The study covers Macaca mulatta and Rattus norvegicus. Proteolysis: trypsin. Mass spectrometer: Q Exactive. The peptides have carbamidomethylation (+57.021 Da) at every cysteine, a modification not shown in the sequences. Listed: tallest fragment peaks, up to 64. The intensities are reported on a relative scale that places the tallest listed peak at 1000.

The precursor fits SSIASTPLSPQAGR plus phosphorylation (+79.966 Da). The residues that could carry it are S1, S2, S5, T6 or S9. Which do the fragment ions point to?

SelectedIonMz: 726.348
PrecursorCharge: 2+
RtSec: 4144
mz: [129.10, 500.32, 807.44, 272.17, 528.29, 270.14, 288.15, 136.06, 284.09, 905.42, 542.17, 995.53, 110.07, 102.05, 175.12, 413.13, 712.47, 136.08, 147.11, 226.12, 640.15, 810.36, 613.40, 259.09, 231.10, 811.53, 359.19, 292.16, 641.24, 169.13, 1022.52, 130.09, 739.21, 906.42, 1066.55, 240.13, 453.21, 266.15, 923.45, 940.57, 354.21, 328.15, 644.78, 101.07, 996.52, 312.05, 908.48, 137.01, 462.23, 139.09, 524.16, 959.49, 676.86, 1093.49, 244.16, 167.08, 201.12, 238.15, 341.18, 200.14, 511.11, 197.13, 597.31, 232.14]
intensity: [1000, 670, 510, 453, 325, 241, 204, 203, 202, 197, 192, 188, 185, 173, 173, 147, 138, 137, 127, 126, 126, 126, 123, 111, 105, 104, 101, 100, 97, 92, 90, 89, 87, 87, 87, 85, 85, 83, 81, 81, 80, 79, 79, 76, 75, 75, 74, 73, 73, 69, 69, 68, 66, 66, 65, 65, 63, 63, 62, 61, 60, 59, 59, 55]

Site assignment: S9 (SSIASTPLS[Phospho]PQAGR). The modification must be on S9, not on T6, to fit y8^2 at 453.21 and y8 at 905.42. Localization to S9 is in line with y8^2 at 453.21 and y8 at 905.42; localization to S5 is not. A modification at S9 accounts for b3 at 288.15, b4 at 359.19 and y8 at 905.42, whereas one at S2 does not.

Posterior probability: 0.99
Matched peaks: 807.44 [y8-H3PO4]; 528.29 [y5]; 270.14 [b3-H2O]; 288.15 [b3]; 905.42 [y8]; 995.53 [y10-H3PO4]; 175.12 [y1]; 359.19 [b4]; 1066.55 [y11-H3PO4]; 453.21 [y8^2]; 101.07 [Q immonium]; 908.48 [y9-H3PO4]; 1093.49 [y10]; 341.18 [b4-H2O]; 597.31 [y6-H3PO4]; 232.14 [y2]